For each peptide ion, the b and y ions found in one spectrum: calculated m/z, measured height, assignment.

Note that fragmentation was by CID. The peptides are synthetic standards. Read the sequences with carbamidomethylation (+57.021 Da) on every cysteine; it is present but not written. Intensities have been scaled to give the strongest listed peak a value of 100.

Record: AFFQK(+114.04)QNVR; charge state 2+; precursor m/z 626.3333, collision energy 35
#1 219.113 4 b_2
#2 274.187 5 y_2
#3 366.181 4 b_3
#4 379.717 1 y_5 2+
#5 388.230 15 y_3
#6 443.746 5 y_6 2+
#7 494.240 3 b_4
#8 516.289 27 y_4
#9 517.281 100 y_7 2+
#10 590.815 7 y_8 2+
#11 736.378 11 b_5
#12 758.427 32 y_5
#13 864.436 7 b_6
#14 886.485 16 y_6
#15 978.479 4 b_7
#16 1033.554 9 y_7
#17 1077.548 11 b_8

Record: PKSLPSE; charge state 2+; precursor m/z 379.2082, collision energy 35
#1 148.060 34 y_1
#2 226.155 22 b_2
#3 235.092 34 y_2
#4 305.682 14 b_6 2+
#5 313.187 5 b_3
#6 330.682 3 y_6 2+
#7 332.145 100 y_3
#8 426.271 50 b_4
#9 445.229 3 y_4
#10 523.324 19 b_5
#11 532.261 5 y_5
#12 610.356 43 b_6
#13 660.356 12 y_6

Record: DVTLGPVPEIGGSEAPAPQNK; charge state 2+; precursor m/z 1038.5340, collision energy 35
#1 429.234 1 b_4
#2 486.267 24 y_4
#3 583.309 1 b_6
#4 654.357 33 y_6
#5 682.377 17 b_7
#6 697.849 20 y_14 2+
#7 725.394 11 y_7
#8 795.910 18 y_16 2+
#9 824.420 59 y_17 2+
#10 854.437 3 y_8
#11 880.963 26 y_18 2+
#12 908.472 6 b_9
#13 931.486 26 y_19 2+
#14 941.469 2 y_9
#15 981.021 2 y_20 2+
#16 998.490 7 y_10
#17 1021.556 13 b_10
#18 1055.512 25 y_11
#19 1078.578 2 b_11
#20 1135.599 2 b_12
#21 1168.596 12 y_12
#22 1297.638 2 y_13
#23 1351.674 6 b_14
#24 1394.691 100 y_14
#25 1422.711 23 b_15
#26 1590.812 28 y_16
#27 1647.834 13 y_17
#28 1815.912 1 b_19

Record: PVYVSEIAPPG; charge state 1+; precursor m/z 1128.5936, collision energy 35
#1 360.192 2 b_3
#2 459.260 4 b_4
#3 546.292 2 b_5
#4 675.335 6 b_6
#5 788.419 19 b_7
#6 859.456 100 b_8
#7 956.509 7 b_9

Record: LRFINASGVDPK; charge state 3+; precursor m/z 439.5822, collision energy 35
#1 147.113 2 y_1
#2 209.134 1 b_3 2+
#3 229.634 2 y_4 2+
#4 244.166 100 y_2
#5 258.145 4 y_5 2+
#6 265.676 1 b_4 2+
#7 270.192 2 b_2
#8 301.661 21 y_6 2+
#9 322.698 14 b_5 2+
#10 337.179 8 y_7 2+
#11 358.216 31 b_6 2+
#12 359.193 16 y_3
#13 394.201 19 y_8 2+
#14 401.732 40 b_7 2+
#15 417.261 3 b_3
#16 430.243 17 b_8 2+
#17 458.261 10 y_4
#18 479.777 13 b_9 2+
#19 515.282 68 y_5
#20 524.277 2 y_10 2+
#21 530.345 12 b_4
#22 537.291 68 b_10 2+
#23 585.817 7 b_11 2+
#24 602.314 41 y_6
#25 644.388 11 b_5
#26 673.352 10 y_7
#27 715.425 17 b_6
#28 787.394 1 y_8
#29 802.457 2 b_7
#30 859.478 1 b_8